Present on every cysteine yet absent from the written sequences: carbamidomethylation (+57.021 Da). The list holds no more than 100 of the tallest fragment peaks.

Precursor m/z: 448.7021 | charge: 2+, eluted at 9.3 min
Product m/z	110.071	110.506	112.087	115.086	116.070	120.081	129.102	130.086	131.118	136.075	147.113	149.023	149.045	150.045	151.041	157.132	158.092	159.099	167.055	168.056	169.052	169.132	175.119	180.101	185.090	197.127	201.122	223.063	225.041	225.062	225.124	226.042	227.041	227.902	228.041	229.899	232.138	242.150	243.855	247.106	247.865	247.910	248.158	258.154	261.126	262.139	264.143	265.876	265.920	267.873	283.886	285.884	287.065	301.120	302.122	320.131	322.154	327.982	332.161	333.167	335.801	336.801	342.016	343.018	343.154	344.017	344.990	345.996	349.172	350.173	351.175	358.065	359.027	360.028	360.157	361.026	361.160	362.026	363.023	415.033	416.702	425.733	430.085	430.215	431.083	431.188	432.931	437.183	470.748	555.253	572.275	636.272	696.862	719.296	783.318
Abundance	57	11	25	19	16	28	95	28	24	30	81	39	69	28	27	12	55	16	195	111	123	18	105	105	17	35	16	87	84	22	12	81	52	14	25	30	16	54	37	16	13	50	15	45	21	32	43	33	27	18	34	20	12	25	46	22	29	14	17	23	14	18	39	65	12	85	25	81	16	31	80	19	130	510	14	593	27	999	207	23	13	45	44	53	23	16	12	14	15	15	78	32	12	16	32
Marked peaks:
| m/z | ion |
|---|---|
| 112.087 | imm R-NH3 |
| 158.092 | y1-NH3 |
| 175.119 | y1 |
| 197.127 | b2-CH4SO |
| 258.154 | y2-CH4SO |
| 261.126 | b2 |
| 322.154 | y2 |
| 332.161 | b3 |
| 416.702 | p-CH4SO++ |
| 437.183 | y3 |
| 572.275 | y5-CH4SO |
| 636.272 | y5 |
| 783.318 | y6 |
Call: LM[Oxidation]AQDM[Oxidation]R, probability 90%
Molecular formula: C34H61N11O13S2; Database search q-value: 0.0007; Measured neutral mass: 895.390 Da

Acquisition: Digest: trypsin. Instrument = Q Exactive; fragmentation = HCD.